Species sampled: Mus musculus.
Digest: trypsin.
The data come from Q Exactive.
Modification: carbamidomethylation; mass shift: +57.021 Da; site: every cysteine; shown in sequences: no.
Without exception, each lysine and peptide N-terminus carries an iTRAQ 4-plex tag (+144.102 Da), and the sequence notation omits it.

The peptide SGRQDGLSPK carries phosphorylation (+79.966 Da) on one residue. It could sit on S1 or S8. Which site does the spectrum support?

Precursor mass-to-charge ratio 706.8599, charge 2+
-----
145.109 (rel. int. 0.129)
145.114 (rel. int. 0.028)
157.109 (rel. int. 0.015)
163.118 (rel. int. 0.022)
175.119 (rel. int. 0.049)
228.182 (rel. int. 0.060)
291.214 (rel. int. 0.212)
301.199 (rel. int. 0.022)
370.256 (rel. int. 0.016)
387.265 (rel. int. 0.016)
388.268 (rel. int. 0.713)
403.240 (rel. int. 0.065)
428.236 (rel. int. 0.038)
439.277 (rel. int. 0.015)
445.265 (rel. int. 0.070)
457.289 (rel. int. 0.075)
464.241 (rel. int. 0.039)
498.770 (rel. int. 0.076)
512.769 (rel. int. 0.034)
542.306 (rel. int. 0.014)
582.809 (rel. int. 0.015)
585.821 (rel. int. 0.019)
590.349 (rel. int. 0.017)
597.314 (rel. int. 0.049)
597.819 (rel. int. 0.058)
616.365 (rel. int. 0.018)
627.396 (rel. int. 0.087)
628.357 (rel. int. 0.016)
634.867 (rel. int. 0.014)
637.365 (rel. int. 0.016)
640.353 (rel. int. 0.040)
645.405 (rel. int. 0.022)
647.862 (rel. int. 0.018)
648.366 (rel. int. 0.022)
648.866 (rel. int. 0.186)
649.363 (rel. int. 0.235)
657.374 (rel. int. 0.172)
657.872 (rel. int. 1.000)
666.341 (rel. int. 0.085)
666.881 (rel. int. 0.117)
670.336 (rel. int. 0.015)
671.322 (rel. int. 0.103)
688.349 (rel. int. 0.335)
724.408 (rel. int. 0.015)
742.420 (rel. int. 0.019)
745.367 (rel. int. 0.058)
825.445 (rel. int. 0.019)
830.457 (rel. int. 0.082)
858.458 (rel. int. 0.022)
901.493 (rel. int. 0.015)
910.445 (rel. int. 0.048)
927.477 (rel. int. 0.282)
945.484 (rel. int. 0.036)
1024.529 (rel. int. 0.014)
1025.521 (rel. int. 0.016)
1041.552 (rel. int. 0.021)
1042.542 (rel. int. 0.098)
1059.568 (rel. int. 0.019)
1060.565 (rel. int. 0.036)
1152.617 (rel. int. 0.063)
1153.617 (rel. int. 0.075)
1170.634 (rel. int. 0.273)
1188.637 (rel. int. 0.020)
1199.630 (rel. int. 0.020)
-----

The modified site is S8, giving SGRQDGLS[Phospho]PK. The evidence from b3 at 445.265, b5 at 688.349 and b6 at 745.367 fits S8 and not S1.

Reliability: 99%
Matched peaks:
- 657.872: precursor-H3PO4++
- 388.268: y2
- 688.349: b5
- 927.477: b8-H3PO4
- 291.214: y1
- 145.109: cleaved tag
- 671.322: b5-NH3
- 627.396: y5-H3PO4
- 830.457: a7
- 457.289: y3-H3PO4
- 445.265: b3
- 745.367: b6
- 464.241: b8-H3PO4++
- 428.236: b3-NH3
- 512.769: b9-H3PO4++
- 858.458: b7
- 742.420: y6-H3PO4
- 370.256: y2-H2O
- 670.336: b5-H2O
- 1024.529: b9-H3PO4
- 542.306: y9-H3PO4++